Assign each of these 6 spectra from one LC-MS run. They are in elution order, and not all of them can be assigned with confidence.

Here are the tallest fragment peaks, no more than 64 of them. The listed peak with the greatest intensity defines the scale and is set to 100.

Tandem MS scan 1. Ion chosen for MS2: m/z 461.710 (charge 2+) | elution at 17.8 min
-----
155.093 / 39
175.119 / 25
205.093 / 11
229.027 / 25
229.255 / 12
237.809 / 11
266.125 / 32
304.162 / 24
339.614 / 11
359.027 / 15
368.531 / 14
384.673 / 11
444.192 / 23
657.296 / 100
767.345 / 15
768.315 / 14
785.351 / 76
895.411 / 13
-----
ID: HQSHEER (confidence 95%)
Calculated monoisotopic mass: 921.4053 Da; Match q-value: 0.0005
Fragment annotation: y1 = 175.119 | y2 = 304.162 | y5 = 657.296 | y6 = 785.351 | b2 = 266.125 | y6-H2O = 767.345

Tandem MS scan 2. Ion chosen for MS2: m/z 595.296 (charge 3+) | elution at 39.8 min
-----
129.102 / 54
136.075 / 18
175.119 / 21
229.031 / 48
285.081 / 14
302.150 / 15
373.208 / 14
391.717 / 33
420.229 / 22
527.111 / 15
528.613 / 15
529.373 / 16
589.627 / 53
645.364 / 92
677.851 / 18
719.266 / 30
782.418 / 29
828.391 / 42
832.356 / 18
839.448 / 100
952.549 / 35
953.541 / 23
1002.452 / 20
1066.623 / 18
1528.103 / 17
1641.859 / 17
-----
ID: KGDEC(cam)ELLGHSK(fo)NIR (confidence 75%); KGDEC(cam)ELLGHS(fo)KNIR (confidence 15%)
Same sequence; the site is what is uncertain.
Fragment annotation (top candidate): y1 = 175.119 | y5 = 645.364 | y6 = 782.418 | y6^2 = 391.717 | y7 = 839.448 | y7^2 = 420.229 | y8 = 952.549 | y11^2 = 677.851 | y14^2 = 828.391 | b6 = 719.266 | b7 = 832.356 | b9 = 1002.452 | parent-NH3^3 = 589.627

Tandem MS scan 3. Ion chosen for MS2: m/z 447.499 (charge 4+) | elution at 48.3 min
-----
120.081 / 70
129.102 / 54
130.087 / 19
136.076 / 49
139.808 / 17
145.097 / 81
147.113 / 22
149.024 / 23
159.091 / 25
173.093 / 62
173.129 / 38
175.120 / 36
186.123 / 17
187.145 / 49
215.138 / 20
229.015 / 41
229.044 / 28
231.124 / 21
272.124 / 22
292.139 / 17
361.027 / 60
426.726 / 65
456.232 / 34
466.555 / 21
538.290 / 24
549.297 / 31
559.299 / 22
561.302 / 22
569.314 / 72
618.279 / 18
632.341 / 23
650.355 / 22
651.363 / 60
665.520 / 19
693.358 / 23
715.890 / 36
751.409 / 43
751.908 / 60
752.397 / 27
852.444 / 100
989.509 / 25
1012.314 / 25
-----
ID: ITAAEALKHPWISH(cam)R (confidence 75%)
Fragment annotation: y1 = 175.120 | y3 = 456.232 | y4 = 569.314 | y6 = 852.444 | y6^2 = 426.726 | y7 = 989.509 | y8^2 = 559.299 | y10^2 = 651.363 | y11^2 = 715.890 | y12^2 = 751.409 | b2 = 215.138 | b14^3 = 538.290 | a2 = 187.145 | internal AAE = 272.124 | imm W = 159.091 | y12^2+i = 751.908

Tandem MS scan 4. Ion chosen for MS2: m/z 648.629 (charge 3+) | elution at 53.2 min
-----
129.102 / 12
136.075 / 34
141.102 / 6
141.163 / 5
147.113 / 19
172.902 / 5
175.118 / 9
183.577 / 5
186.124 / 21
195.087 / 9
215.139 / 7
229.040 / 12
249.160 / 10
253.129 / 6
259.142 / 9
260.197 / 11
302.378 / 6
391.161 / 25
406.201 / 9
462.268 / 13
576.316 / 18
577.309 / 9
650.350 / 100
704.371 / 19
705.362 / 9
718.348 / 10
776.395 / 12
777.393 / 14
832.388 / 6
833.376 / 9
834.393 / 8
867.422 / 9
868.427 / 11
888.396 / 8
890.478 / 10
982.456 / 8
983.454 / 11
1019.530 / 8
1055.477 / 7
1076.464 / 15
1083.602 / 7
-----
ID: ERFGIDDQDYQ(deam)NSVTR (confidence 40%); ERFGIDDQDYQNSVTR with an M+1 precursor (confidence 25%); ERFGIDDQDYQN(deam)SVTR (confidence 20%); ERFGIDDQ(deam)DYQNSVTR (confidence 10%)
Fragment annotation (top candidate): y1 = 175.118 | y4 = 462.268 | y5 = 576.316 | y6 = 705.362 | y7 = 868.427 | y8 = 983.454 | b6 = 718.348 | b7 = 833.376 | b9 = 1076.464 | y2-NH3 = 259.142 | imm Y = 136.075

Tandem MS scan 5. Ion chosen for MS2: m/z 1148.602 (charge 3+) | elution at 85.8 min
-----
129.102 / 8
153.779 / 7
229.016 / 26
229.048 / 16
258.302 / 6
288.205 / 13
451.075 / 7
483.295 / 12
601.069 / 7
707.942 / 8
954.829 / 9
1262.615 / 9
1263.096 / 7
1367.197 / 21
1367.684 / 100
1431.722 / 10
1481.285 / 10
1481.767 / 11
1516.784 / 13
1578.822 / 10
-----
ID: GGALLAVKPLGPTAAFSASQ(deam)IPSEREEAQYDLR (confidence 25%); GGALLAVKPLGPTAAFSASQIPSEREEAQ(deam)YDLR (confidence 25%)
Same sequence; the site is what is uncertain.
Fragment annotation (top candidate): y2 = 288.205 | y23^2 = 1262.615 | y25^2 = 1367.684 | y26^2 = 1431.722 | y27^2 = 1481.285 | y28^2 = 1516.784 | b6 = 483.295 | b31^2 = 1578.822

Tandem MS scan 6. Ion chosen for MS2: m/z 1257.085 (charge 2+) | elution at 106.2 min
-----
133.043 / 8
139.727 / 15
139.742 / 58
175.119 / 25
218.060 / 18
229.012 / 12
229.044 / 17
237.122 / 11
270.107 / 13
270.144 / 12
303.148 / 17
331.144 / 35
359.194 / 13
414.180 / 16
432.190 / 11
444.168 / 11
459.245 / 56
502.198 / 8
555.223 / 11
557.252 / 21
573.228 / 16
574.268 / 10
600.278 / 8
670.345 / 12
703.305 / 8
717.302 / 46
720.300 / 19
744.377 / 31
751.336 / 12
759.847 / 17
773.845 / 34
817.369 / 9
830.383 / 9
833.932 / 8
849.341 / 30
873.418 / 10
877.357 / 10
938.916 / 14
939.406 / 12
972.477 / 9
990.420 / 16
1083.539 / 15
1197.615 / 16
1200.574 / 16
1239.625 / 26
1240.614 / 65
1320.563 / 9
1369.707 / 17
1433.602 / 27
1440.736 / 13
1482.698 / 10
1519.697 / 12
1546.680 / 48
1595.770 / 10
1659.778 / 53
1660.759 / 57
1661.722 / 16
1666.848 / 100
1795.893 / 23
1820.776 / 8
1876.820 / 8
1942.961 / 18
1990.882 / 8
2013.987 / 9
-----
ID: ADQELLM(ox)YSHDNIIC(cam)GITSVAF (confidence 90%)
Calculated monoisotopic mass: 2512.1614 Da; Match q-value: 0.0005
Fragment annotation: y2 = 237.122 | b4 = 444.168 | b5 = 557.252 | b6 = 670.345 | b7 = 817.369 | b12 = 1433.602 | b12^2 = 717.302 | b13 = 1546.680 | b13^2 = 773.845 | b14 = 1659.778 | b14^2 = 830.383 | b16 = 1876.820 | b16^2 = 938.916 | b14-CH4SO = 1595.770 | internal IC(cam)G = 331.144 | internal GITS = 359.194 | internal C(cam)GIT = 432.190 | imm C(cam) = 133.043

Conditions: In terms of species, the sample is from Homo sapiens. Conditions of this sample: material: frontal cortex; clinical group: Alzheimer's disease. Cleavage enzyme: trypsin. The measurements used Orbitrap Eclipse as the mass spectrometer and HCD for fragmentation.